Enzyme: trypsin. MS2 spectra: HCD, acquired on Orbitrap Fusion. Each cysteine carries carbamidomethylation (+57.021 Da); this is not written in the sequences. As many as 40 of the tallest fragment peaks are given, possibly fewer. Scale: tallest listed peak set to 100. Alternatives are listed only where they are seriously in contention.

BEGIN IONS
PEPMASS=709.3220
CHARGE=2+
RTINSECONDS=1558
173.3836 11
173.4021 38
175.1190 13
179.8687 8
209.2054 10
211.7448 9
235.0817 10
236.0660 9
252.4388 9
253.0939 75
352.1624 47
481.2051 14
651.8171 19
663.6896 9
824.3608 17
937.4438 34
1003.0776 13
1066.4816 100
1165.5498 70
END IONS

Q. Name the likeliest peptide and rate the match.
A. DHVELDYQAGDR
Confidence: almost certain, 99%

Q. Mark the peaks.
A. {"y9": 1066.4816, "b2": 253.0939, "y10": 1165.5498, "b3": 352.1624, "y8": 937.4438, "y7": 824.3608, "b4": 481.2051, "y1": 175.1190, "b2-H2O": 235.0817}

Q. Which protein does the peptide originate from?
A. Methyl-accepting chemotaxis protein PctA (pctA, A0A0D8FRX0), residues 83 to 94.

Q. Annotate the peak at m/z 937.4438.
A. The identity of the m/z 937.4438 peak is y8: the last 8 residues (LDYQAGDR), charge 1+.

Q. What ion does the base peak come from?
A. At m/z 1066.4816 the ion is y9, which denotes the last 9 residues (ELDYQAGDR), charge 1+.